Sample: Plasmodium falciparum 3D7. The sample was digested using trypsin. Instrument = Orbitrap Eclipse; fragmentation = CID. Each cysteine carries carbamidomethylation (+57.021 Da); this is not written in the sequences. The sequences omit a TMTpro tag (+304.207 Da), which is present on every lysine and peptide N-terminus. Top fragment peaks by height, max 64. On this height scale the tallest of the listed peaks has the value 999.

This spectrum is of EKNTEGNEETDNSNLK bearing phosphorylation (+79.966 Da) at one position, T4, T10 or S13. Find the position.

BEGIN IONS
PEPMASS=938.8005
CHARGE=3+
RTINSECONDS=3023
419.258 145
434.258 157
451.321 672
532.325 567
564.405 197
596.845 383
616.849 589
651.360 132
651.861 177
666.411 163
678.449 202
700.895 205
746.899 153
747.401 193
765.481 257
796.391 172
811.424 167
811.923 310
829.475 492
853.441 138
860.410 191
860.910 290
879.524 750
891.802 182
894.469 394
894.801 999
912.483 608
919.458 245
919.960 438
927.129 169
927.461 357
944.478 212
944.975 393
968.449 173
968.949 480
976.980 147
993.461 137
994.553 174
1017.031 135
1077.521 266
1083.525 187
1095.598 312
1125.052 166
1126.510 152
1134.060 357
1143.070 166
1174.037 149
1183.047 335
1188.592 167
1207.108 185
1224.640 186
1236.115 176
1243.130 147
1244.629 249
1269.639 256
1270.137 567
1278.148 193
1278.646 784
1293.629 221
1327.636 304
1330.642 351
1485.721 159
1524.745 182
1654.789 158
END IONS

The site of modification is T4; the peptide is EKNT[+79.9663]EGNEETDNSNLK. With the modification on T4 there is a fit to b(9)²⁺ at 860.410, y(7) at 1095.598 and y(8) at 1224.640; with it on T10 there is not. For y(4) at 765.481, y(5) at 879.524 and y(7) at 1095.598, T4 gives a match and placement on S13 gives none.

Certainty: confident
Annotation:
451.321: y(1) +K
564.405: y(2) +L
678.449: y(3) +N
765.481: y(4) +S
879.524: y(5) +N
994.553: y(6) +D
1095.598: y(7) +T
1224.640: y(8) +E
1524.745: y(11) +GNE
434.258: b(1) +E
860.410: b(9)²⁺
968.449: b(11)²⁺ +TD
532.325: b(4)-H3PO4²⁺
596.845: b(5)-H3PO4²⁺
746.899: b(8)-H3PO4²⁺
811.424: b(9)-H3PO4²⁺
919.458: b(11)-H3PO4²⁺
1174.037: b(15)-NH3²⁺
747.401: b(8)-H3PO4²⁺ 13C
811.923: b(9)-H3PO4²⁺ 13C
860.910: b(9)²⁺ 13C
919.960: b(11)-H3PO4²⁺ 13C